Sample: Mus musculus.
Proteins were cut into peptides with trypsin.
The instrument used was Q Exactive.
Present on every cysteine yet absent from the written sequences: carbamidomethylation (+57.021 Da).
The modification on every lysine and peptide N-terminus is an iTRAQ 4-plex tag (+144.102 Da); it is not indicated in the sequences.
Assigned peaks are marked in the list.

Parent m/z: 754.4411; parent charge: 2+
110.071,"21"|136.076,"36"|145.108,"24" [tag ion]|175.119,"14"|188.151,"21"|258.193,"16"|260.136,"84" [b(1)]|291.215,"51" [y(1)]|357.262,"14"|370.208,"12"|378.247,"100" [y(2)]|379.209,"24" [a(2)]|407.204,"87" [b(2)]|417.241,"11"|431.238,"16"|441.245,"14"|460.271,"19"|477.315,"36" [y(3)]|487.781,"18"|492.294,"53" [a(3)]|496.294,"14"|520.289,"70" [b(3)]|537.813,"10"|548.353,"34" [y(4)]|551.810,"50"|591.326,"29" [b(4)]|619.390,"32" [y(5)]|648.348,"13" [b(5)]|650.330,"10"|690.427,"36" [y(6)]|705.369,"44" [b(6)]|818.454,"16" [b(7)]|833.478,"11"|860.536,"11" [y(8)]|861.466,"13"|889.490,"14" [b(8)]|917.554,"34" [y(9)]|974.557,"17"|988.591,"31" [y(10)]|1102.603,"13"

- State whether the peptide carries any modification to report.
  No modification to report.

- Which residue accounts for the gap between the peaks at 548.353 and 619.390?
  The spacing comes out at 71.037. That corresponds to alanine (A), residue mass 71.037.

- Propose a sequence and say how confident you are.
  DFLAGGIAAAVSK
ID confidence: 0.99
Other candidates: -

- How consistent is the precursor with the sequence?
  A theoretical m/z of 754.4398 puts the error at +1.8 ppm.

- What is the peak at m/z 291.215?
  At m/z 291.215: y(1), corresponding to the last residue (K), charge 1+.

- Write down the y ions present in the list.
  y1, y2, y3, y4, y5, y6, y8, y9 and y10.